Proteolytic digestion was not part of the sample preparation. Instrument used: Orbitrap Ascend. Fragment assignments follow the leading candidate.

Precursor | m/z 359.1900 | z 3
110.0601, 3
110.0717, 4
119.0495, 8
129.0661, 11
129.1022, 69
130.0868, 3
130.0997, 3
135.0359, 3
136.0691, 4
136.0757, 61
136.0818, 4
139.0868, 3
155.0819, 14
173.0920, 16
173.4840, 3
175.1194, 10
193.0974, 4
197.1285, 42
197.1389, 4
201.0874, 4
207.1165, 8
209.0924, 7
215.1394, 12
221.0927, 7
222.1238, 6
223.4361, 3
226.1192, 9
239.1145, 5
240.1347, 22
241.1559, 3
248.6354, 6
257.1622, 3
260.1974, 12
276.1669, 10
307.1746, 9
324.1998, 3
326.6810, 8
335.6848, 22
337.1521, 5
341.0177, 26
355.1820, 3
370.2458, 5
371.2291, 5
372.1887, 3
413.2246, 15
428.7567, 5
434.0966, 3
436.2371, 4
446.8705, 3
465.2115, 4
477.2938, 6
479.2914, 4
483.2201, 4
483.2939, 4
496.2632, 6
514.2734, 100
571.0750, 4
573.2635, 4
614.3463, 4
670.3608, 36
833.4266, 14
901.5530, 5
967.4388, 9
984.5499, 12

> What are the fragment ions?
175.1194 y1, 276.1669 y2, 413.2246 y3, 207.1165 y3 2+, 514.2734 y4, 307.1746 y5 2+, 670.3608 y6, 335.6848 y6 2+, 833.4266 y7, 496.2632 y4-H2O, 248.6354 y4-H2O 2+, 326.6810 y6-H2O 2+, 215.1394 a2, 193.0974 internal-YG-CO, 221.0927 internal-YG, 239.1145 internal-TH, 110.0717 imm. H, 136.0757 imm. Y

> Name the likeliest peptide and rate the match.
EIYGVTHTR
Match probability: 99%
Other contenders: nothing close

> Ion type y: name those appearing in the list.
y1, y2, y3, y4, y5, y6 and y7.

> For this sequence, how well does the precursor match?
The error is +2.2 ppm relative to the theoretical m/z of 359.1892.

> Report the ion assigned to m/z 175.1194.
Ion y1 is the peak at m/z 175.1194: the last residue (R), charge 1+.